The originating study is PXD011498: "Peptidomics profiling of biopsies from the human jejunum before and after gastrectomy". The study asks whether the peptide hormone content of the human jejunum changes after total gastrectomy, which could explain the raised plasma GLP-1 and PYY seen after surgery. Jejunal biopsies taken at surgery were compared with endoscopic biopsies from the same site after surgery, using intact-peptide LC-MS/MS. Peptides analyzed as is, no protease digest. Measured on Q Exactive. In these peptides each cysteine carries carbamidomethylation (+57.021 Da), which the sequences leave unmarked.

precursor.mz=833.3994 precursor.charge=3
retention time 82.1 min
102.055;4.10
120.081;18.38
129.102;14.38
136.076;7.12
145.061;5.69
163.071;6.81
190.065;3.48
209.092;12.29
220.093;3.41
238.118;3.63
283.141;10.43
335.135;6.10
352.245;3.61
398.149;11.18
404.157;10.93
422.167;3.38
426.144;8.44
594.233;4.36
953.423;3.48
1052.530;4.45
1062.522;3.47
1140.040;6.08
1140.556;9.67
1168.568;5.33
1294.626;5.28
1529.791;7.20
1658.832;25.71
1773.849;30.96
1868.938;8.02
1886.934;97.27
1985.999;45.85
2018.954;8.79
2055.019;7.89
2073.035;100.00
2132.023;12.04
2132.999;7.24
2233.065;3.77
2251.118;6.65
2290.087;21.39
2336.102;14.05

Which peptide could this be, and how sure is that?
(pyro)-QPGCSVLDEAFQRYRDLLFGSG, probability 0.99

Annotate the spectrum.
163.071 (y2); 220.093 (y3); 1529.791 (y13); 1658.832 (y14); 1773.849 (y15); 1886.934 (y16); 1985.999 (y17); 2073.035 (y18); 2233.065 (y19); 2290.087 (y20); 209.092 (b2); 426.144 (b4); 953.423 (b16^2+); 2018.954 (b17); 2132.023 (b18); 1140.040 (b19^2+); 2336.102 (b20); 1168.568 (b20^2+); 145.061 (y2-18); 1868.938 (y16-18); 2055.019 (y18-18); 594.233 (b6-18); 238.118 (a3); 398.149 (a4); 404.157 (internal-GCSV); 102.055 (immonium E); 120.081 (immonium F); 136.076 (immonium Y)

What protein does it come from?
Beta-hexosaminidase subunit alpha (HEXA, P06865), residues 55 to 76.